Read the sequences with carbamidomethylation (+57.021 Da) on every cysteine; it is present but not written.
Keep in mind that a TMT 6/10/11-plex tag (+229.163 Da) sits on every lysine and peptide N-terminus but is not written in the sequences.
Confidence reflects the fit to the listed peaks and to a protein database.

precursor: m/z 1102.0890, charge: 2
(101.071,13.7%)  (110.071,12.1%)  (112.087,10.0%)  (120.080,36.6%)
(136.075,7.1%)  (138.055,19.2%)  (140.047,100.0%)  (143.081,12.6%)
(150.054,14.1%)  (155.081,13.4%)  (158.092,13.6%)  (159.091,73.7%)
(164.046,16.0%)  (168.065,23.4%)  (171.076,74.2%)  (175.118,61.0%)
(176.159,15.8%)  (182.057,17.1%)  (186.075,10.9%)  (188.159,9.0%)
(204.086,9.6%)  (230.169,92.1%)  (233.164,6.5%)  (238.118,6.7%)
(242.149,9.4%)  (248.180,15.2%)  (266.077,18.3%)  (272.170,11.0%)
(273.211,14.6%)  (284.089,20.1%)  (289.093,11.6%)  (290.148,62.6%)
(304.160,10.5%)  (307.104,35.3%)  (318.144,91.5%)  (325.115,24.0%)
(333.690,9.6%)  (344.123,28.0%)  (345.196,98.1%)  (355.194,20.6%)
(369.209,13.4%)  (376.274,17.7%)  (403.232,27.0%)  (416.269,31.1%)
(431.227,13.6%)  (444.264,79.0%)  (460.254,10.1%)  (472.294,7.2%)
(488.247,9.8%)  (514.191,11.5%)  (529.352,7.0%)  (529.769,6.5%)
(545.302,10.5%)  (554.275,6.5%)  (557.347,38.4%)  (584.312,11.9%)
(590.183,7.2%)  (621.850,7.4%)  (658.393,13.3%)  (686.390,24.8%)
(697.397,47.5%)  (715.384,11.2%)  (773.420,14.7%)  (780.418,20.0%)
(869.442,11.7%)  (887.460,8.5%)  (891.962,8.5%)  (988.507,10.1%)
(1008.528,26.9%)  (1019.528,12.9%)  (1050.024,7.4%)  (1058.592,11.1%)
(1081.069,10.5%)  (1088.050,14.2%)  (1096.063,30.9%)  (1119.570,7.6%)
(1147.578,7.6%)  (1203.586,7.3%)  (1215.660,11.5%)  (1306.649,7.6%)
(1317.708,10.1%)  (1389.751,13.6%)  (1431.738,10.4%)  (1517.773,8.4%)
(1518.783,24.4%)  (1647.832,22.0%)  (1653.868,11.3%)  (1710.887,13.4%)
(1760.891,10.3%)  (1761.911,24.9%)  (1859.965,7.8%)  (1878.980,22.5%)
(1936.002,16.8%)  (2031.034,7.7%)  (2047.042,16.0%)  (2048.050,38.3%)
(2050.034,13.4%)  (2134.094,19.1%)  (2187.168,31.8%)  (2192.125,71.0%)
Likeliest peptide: DVIESNTSAGTLQLLQER
Estimated probability: 99%
Molecular formula: C90[13C]4H160N25[15N]O34
Monoisotopic mass: 2202.1695 Da
Mass error: -2.7 ppm
Bonds covered: 10 of 17
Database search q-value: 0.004
Source protein: Eukaryotic translation initiation factor 3 subunit E (v1g163572, A7RWP6)
Location: 195-212
Taxon: Nematostella vectensis
Residues whose order the peaks leave open: S8-L14, L15-Q16
Annotation: 101.071 = Imm-Q | 112.087 = Imm-R-NH3 | 158.092 = y1-NH3 | 175.118 = y1 | 230.169 = cleaved tag | 304.160 = y2 | 345.196 = b1 | 416.269 = a2 | 444.264 = b2 | 529.352 = a3 | 545.302 = y4 | 557.347 = b3 | 658.393 = a4 | 686.390 = b4 | 773.420 = b5 | 887.460 = b6 | 988.507 = b7 | 1215.660 = y11 | 1517.773 = y14

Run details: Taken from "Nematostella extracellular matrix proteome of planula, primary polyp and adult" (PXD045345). The sample originates from Nematostella vectensis. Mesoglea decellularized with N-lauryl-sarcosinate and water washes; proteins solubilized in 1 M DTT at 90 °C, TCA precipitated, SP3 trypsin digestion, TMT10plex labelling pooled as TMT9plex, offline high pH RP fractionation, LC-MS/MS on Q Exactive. Conditions of this sample: material: decellularized mesoglea (extracellular matrix). Digestion was done with trypsin. Source instrument: Q Exactive.